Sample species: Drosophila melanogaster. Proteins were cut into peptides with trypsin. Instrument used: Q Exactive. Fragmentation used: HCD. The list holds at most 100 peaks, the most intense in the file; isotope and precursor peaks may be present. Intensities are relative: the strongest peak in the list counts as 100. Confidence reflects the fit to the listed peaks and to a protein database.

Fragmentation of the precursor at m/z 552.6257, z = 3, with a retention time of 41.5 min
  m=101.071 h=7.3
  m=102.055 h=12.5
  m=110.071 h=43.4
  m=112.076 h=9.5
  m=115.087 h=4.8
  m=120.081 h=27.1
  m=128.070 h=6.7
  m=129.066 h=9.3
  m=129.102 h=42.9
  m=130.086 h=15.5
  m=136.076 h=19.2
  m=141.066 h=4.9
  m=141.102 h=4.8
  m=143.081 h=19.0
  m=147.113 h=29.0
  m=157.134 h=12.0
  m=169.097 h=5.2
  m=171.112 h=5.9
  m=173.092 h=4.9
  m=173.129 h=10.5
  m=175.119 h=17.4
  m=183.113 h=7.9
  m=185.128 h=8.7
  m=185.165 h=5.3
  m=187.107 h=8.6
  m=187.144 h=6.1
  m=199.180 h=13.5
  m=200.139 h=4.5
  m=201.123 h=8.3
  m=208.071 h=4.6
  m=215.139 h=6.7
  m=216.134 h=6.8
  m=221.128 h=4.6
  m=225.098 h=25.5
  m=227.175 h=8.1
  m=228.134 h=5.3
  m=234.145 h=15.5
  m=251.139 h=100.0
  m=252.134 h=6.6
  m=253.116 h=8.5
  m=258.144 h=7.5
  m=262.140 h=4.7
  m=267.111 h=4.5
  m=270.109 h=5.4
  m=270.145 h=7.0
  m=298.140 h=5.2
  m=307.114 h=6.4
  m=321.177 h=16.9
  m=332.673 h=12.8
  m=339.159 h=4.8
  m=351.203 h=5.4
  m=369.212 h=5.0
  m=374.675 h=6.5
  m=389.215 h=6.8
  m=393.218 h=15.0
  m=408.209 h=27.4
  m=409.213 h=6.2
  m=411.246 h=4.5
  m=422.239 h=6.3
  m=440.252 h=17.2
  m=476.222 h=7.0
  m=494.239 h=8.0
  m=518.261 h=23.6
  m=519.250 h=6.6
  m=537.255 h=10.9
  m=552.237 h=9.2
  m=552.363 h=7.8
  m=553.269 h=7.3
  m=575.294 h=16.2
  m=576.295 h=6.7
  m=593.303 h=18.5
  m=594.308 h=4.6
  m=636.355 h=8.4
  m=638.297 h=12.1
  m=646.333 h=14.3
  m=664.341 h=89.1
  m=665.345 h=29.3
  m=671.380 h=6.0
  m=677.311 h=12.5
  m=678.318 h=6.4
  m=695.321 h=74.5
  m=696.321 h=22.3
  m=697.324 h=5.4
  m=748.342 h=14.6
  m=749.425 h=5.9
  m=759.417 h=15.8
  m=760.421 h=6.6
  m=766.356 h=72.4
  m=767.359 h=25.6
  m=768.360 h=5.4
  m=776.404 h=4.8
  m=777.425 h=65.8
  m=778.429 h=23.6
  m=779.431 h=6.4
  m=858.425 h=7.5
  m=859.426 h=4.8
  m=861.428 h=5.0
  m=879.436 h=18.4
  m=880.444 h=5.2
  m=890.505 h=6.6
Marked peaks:
m/z 147.113: y1 +K
m/z 234.145: y2 +S
m/z 321.177: y3 +S
m/z 408.209: y4 +S
m/z 537.255: y5 +E
m/z 638.297: y6 +T
m/z 695.321: y7 +G
m/z 766.356: y8 +A
m/z 879.436: y9 +L
m/z 225.098: b2 +SH
m/z 494.239: b5 +PAT
m/z 593.303: b6 +V
m/z 664.341: b7 +A
m/z 332.673: b7++
m/z 777.425: b8 +L
m/z 389.215: b8++
m/z 890.505: b9 +L
m/z 129.102: y1-H2O
m/z 130.086: y1-NH3
m/z 216.134: y2-H2O
m/z 677.311: y7-H2O
m/z 339.159: y7-H2O++
m/z 748.342: y8-H2O
m/z 374.675: y8-H2O++
m/z 861.428: y9-H2O
m/z 776.404: y16-NH3++
m/z 476.222: b5-H2O
m/z 575.294: b6-H2O
m/z 646.333: b7-H2O
m/z 759.417: b8-H2O
m/z 749.425: a8
m/z 101.071: internal AG-CO
m/z 129.066: internal AG
m/z 141.102: internal PA-CO
m/z 157.134: internal AL-CO
m/z 169.097: internal PA
m/z 171.112: internal VA
m/z 173.092: internal AT
m/z 173.129: internal TV-CO
m/z 183.113: internal TV-H2O
m/z 185.128: internal AL
m/z 199.180: internal LL-CO
m/z 201.123: internal TV
m/z 227.175: internal LL
m/z 252.134: internal PAT-H2O
m/z 270.145: internal PAT
m/z 369.212: internal PATV
m/z 440.252: internal PATVA
m/z 102.055: imm(E)
m/z 110.071: imm(H)
m/z 409.213: y4 M+1
m/z 576.295: b6-H2O M+1
m/z 594.308: b6 M+1
m/z 665.345: b7 M+1
m/z 678.318: y7-H2O M+1
m/z 696.321: y7 M+1
m/z 697.324: y7 M+2
m/z 760.421: b8-H2O M+1
m/z 767.359: y8 M+1
m/z 768.360: y8 M+2
m/z 778.429: b8 M+1
m/z 779.431: b8 M+2
m/z 880.444: y9 M+1
Match: SHPATVALLAGTESSSK
Reliability: very high
Modifications: none; Theoretical neutral mass: 1654.8526 Da; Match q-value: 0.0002; Residues the ladder does not order: S1-H2, P3-T5